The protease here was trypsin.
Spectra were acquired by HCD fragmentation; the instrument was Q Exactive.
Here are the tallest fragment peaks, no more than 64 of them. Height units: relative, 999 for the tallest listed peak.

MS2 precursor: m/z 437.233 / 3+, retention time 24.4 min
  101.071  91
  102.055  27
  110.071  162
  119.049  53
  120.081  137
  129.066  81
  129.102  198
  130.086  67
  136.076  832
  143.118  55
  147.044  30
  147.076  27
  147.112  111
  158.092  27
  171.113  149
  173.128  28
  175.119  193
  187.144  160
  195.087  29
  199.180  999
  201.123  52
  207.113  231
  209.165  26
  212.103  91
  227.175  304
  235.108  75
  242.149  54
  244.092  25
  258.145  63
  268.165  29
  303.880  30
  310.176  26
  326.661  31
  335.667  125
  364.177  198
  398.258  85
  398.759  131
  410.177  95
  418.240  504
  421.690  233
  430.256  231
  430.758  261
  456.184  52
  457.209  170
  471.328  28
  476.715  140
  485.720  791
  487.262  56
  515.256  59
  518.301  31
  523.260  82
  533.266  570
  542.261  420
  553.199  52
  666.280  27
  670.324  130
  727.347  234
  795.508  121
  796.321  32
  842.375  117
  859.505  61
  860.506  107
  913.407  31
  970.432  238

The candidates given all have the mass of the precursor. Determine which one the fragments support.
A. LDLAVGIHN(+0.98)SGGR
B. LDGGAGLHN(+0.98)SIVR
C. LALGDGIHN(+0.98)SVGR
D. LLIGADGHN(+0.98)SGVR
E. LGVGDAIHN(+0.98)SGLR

LLIGADGHN(+0.98)SGVR, choice D. Tally of matched b and y ions: 1 for A, 1 for B, 5 for C, 15 for D and 2 for E.

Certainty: 0.99
Peaks accounted for:
| m/z | ion |
|---|---|
| 175.12 | y1 +R |
| 418.24 | y4 +SGV |
| 533.27 | y5 +N(+0.98) |
| 670.32 | y6 +H |
| 335.67 | y6++ |
| 727.35 | y7 +G |
| 364.18 | y7++ |
| 842.38 | y8 +D |
| 421.69 | y8++ |
| 913.41 | y9 +A |
| 457.21 | y9++ |
| 970.43 | y10 +G |
| 485.72 | y10++ |
| 542.26 | y11++ +I |
| 227.18 | b2 +LL |
| 158.09 | y1-NH3 |
| 515.26 | y5-H2O |
| 326.66 | y6-H2O++ |
| 476.72 | y10-H2O++ |
| 209.17 | b2-H2O |
| 199.18 | a2 |
| 101.07 | internal-GA-CO |
| 129.07 | internal-GA |
| 143.12 | internal-IG-CO |
| 171.11 | internal-IG |
| 195.09 | internal-GH |
| 242.15 | internal-IGA |
| 244.09 | internal-GAD |
| 110.07 | Imm-H |